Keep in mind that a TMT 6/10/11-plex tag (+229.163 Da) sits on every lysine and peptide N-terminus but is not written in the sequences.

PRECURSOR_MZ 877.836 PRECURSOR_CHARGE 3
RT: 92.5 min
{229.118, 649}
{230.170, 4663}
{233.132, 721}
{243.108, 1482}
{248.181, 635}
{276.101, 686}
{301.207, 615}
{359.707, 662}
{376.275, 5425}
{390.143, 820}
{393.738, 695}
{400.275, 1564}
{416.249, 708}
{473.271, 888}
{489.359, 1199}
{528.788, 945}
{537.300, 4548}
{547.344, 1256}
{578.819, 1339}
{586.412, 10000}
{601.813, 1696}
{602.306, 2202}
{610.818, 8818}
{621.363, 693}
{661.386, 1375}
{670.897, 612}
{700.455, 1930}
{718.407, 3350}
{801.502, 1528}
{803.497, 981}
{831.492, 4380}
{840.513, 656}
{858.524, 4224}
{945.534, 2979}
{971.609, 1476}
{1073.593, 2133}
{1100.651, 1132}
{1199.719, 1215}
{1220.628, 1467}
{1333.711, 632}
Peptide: AVFNGLNQM(ox)IVVELGTNPLK
Assignment confidence: confident, 99%
Elemental formula: C113[13C]8H201N27[15N]2O33S; Explained intensity: 70%; Bond coverage: 19 of 19; Protein match: Decorin (DCN, O46542); Location: 169-188; Organism: Equus caballus; Observed mass: 2630.486 Da; Residues the ladder does not order: none
Peaks accounted for:
- y3, 586.412
- y1, 376.275
- tag ion, 230.170
- b6, 831.492
- y6, 858.524
- b5, 718.407
- b7, 945.534
- b8, 1073.593
- y4, 700.455
- b2, 400.275
- y5, 801.502
- internal NQ, 243.108
- y7, 971.609
- b9, 1220.628
- b4, 661.386
- b3, 547.344
- y9, 1199.719
- y2, 489.359
- y8, 1100.651
- a6, 803.497
- internal NQM(ox), 390.143
- internal QM(ox), 276.101
- y6-H2O, 840.513
- internal VE, 229.118
- b10, 1333.711
- b1, 301.207

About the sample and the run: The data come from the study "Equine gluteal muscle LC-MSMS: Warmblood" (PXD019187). The sample derives from Equus caballus. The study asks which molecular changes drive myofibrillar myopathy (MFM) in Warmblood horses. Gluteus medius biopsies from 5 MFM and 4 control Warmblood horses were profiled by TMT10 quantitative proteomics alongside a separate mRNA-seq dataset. Sample details: strain: Warmblood; material: gluteus medius muscle; mixed groups: myofibrillar myopathy and control horses in one TMT10 set; extract: RIPA buffer protein extract, tryptic peptides. Digestion of the proteins employed trypsin. Data acquired on Q Exactive HF.